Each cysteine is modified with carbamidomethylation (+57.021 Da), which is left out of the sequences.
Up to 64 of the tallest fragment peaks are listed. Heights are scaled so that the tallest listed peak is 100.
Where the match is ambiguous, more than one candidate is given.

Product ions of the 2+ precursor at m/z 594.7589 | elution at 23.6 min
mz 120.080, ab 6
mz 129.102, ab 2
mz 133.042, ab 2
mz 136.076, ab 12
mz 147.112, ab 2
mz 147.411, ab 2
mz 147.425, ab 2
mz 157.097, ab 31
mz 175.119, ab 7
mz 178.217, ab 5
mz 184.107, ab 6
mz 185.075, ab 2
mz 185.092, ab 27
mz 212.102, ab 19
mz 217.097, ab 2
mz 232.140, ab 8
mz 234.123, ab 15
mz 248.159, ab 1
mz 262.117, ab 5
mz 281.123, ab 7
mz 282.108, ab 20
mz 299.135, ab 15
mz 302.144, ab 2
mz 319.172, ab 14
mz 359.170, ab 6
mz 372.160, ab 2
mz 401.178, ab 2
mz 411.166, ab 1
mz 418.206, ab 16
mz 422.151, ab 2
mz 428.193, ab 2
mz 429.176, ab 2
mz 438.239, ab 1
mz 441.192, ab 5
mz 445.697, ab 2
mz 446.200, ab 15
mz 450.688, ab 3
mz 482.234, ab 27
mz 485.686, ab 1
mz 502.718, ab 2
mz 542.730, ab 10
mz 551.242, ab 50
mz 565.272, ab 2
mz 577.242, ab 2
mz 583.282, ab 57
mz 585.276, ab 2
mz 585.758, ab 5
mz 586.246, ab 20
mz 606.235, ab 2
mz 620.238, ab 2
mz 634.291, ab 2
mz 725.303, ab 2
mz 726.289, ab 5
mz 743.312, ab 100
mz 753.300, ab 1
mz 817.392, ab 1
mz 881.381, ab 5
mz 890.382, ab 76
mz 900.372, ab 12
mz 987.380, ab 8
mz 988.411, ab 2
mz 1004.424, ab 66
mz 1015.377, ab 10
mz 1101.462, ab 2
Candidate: SPNFCTYSGR
Probability: 99%
Elemental formula: C50H73N15O17S
Calculated monoisotopic mass: 1187.5030 Da
Precursor error: +0.2 ppm
Measured neutral mass: 1187.503 Da
Residues whose order the peaks leave open: none
Peak identities:
120.080 immonium F
133.042 immonium C(cam)
136.076 immonium Y
157.097 a2
175.119 y1
184.107 int. PN-CO
185.092 b2
212.102 int. PN
232.140 y2
234.123 int. NF-CO
262.117 int. NF
281.123 b3-H2O
282.108 b3-NH3
299.135 b3
302.144 y3-NH3
319.172 y3
359.170 int. PNF
372.160 y6 2+
418.206 a4
422.151 int. NFC
428.193 b4-H2O
429.176 b4-NH3
445.697 y7 2+
446.200 b4
482.234 y4
502.718 y8 2+
542.730 y9-NH3 2+
551.242 y9 2+
565.272 y5-H2O
583.282 y5
585.758 precursor-H2O 2+
586.246 precursor-NH3 2+
606.235 b5
725.303 y6-H2O
726.289 y6-NH3
743.312 y6
890.382 y7
1004.424 y8

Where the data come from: Tandem mass spectra were obtained on Orbitrap Fusion ETD by means of HCD fragmentation. These are synthetic peptides, not a digest.